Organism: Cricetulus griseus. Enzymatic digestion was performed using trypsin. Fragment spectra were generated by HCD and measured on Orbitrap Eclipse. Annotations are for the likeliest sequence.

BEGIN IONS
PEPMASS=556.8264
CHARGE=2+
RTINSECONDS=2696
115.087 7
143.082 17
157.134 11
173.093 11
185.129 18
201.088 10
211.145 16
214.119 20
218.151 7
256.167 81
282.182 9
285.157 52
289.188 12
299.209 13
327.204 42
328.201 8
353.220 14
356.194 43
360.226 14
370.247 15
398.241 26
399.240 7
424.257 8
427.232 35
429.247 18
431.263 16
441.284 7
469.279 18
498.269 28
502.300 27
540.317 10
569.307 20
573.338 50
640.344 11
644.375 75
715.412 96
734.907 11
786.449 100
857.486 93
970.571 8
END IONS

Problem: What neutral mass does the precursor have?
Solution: 1111.638 Da, which is the difference m/z − 1.00728 multiplied by 2.

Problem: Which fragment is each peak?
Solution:
mz,ion
115.09,a(2)
143.08,b(2)
157.13,internal AI-CO
185.13,internal AI
214.12,internal AAA
218.15,y(2)
256.17,b(3)
285.16,internal AAAA
289.19,y(3)
299.21,a(4)
327.20,b(4)
360.23,y(4)
370.25,a(5)
398.24,b(5)
429.25,y(11)^2+
431.26,y(5)
441.28,a(6)
469.28,b(6)
502.30,y(6)
540.32,b(7)
573.34,y(7)
644.38,y(8)
715.41,y(9)
786.45,y(10)
857.49,y(11)
970.57,y(12)

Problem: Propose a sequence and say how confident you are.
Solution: AAIAAAAAAAAAAK
Probability correct: 99%
Other candidates: -